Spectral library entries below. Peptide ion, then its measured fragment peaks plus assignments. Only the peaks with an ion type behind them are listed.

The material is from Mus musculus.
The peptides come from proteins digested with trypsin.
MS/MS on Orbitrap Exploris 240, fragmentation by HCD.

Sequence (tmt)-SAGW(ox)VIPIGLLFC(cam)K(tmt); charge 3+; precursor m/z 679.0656
> (120.081, 56) = F immonium
> (159.091, 1000) = W immonium
> (230.169, 117) = cleaved tag
> (268.165, 165) = internal PIG
> (376.275, 120) = y1
> (381.249, 44) = internal IPIG
> (445.259, 89) = b3
> (536.305, 203) = y2
> (619.339, 61) = a4
> (647.334, 342) = b4
> (683.374, 215) = y3
> (718.407, 82) = a5
> (746.402, 370) = b5
> (787.454, 41) = y11-NH3++
> (796.458, 72) = y4
> (859.487, 233) = b6
> (966.562, 78) = y6
> (1126.645, 26) = b9
> (1176.699, 85) = y8
Estimated probability: 0.90

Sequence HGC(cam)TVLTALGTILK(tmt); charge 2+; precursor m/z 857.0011
> (110.071, 1000) = H immonium
> (133.043, 51) = C(cam) immonium
> (167.092, 43) = a2
> (195.088, 151) = b2
> (230.170, 284) = cleaved tag
> (355.118, 38) = b3
> (376.276, 224) = y1
> (438.155, 36) = b4-H2O
> (489.360, 110) = y2
> (527.239, 46) = a5
> (537.223, 50) = b5-H2O
> (555.234, 54) = b5
> (602.445, 48) = y3
> (650.308, 44) = b6-H2O
> (668.317, 40) = b6
> (760.514, 129) = y5
> (873.598, 69) = y6
> (944.634, 75) = y7
> (1045.683, 102) = y8
> (1158.767, 67) = y9
Estimated probability: 0.99

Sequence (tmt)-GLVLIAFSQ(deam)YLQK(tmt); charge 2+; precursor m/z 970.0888
> (120.081, 139) = F immonium
> (136.075, 100) = Y immonium
> (230.169, 635) = cleaved tag
> (287.191, 203) = b1
> (372.280, 208) = a2
> (376.275, 397) = y1
> (400.275, 589) = b2
> (471.348, 268) = a3
> (487.307, 53) = y2-NH3
> (499.343, 787) = b3
> (504.334, 292) = y2
> (584.432, 75) = a4
> (612.427, 1000) = b4
> (617.418, 236) = y3
> (697.517, 48) = a5
> (725.510, 561) = b5
> (780.479, 268) = y4
> (796.547, 400) = b6
> (909.525, 89) = y5
> (915.621, 57) = a7
> (943.615, 181) = b7
> (996.555, 261) = y6
> (1030.649, 78) = b8
> (1141.686, 81) = b9-H2O
> (1143.624, 238) = y7
> (1159.690, 161) = b9
> (1214.661, 440) = y8
> (1322.749, 116) = b10
> (1327.746, 188) = y9
> (1435.843, 61) = b11
> (1440.827, 138) = y10
> (1539.899, 70) = y11
Estimated probability: 0.99